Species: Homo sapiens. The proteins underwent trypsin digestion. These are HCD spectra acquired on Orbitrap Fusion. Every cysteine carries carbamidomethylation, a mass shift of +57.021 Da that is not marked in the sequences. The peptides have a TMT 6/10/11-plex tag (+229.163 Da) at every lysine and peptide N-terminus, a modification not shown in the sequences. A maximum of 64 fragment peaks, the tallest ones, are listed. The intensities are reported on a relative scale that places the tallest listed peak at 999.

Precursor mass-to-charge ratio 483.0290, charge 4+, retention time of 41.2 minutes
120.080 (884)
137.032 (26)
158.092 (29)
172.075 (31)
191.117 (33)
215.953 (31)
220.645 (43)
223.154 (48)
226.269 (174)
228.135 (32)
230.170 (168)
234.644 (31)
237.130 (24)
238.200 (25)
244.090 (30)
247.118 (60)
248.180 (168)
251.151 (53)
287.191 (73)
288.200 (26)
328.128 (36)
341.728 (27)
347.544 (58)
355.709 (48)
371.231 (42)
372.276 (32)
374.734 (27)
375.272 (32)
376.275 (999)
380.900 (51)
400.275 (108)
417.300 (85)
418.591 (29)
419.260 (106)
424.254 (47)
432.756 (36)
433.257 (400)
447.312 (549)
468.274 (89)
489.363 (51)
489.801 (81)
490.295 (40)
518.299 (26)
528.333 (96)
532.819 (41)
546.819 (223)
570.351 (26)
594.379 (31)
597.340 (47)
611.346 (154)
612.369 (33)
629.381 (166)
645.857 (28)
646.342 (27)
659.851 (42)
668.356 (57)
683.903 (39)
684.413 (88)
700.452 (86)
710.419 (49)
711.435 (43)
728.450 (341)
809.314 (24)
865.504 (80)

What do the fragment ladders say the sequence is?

The precursor at m/z 483.0290 with charge 4+ has a neutral mass of 1928.087 Da.

y-ion ladder, read starting at the C-terminus, from H2O plus a proton (19.018):
y1 376.275: +357.257 = K(+229.16)
y2 447.312: +71.037 = A
y3 594.379: +147.067 = F
How far from the last y ion to MH+? 1334.72 = residues left unassigned

Start at 1.007 (a proton) and follow the b series from the N-terminus:
b1 287.191: +286.184 = G with the terminal +229.16
b2 400.275: +113.084 = L/I
b3 528.333: +128.058 = Q
b4 629.381: +101.048 = T
b5 728.450: +99.069 = V
b6 865.504: +137.054 = H

From b 865.504, y 594.379 and the neutral mass: 470.22 = residues left unassigned

So far the sequence reads GLQTVH{470.22}FAK, with masses in place of the unread parts. Mass does not tell L from I, so L stands for either.

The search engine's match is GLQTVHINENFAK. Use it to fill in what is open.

470.22: INEN, 470.213 by calculation
Calculated mass 1928.089 Da; observed 1928.087 Da.

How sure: 99%
Annotation:
376.275 y1
120.080 immonium F
447.312 y2
433.257 b6^2
728.450 b5
546.819 b8^2
230.170 tag ion
629.381 b4
611.346 b9^2
400.275 b2
528.333 b3
700.452 a5
489.801 b7^2
865.504 b6
287.191 b1
668.356 b10^2
251.151 internal HI
223.154 internal HI-CO
424.254 b6-H2O^2
659.851 b10-NH3^2
228.135 internal IN
372.276 a2
594.379 y3